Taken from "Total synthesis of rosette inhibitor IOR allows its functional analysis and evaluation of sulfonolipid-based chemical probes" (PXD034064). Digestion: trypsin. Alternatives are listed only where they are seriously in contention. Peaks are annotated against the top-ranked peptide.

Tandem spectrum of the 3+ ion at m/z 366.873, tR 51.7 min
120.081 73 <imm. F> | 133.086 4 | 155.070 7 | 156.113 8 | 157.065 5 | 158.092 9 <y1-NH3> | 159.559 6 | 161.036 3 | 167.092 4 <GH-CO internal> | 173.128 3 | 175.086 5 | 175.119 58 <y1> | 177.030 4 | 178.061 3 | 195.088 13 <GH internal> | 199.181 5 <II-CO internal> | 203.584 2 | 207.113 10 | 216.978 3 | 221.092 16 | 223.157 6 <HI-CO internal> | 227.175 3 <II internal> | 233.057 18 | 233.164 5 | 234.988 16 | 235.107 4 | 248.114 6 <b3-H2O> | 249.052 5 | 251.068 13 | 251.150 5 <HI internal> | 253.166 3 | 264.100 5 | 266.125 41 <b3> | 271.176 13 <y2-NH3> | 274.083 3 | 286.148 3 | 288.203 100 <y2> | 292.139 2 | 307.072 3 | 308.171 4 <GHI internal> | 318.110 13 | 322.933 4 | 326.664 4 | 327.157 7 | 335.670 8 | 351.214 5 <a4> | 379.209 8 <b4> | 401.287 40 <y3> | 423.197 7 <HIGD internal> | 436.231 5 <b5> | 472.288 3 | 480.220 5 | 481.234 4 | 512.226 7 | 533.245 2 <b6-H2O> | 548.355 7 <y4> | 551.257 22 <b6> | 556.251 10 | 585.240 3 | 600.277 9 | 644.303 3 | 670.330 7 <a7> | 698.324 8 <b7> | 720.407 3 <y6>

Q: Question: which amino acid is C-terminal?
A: It is arginine (R).

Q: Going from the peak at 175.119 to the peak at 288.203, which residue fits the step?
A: For a gap of 113.084, the match is leucine or isoleucine (L/I), with residue mass 113.084.

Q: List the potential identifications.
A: {"AGHIGDFIIR": 0.99}

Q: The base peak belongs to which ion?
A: It is y2 at m/z 288.203: the last 2 residues (IR), charge 1+.

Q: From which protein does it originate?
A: SH2 domain-containing protein (PTSG_02786, F2U3B3, Salpingoeca rosetta), residues 216 to 225.

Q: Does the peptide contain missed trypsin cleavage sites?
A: It has none.

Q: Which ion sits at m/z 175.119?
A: The ion y1 gives the peak at m/z 175.119; it corresponds to the last residue (R), charge 1+.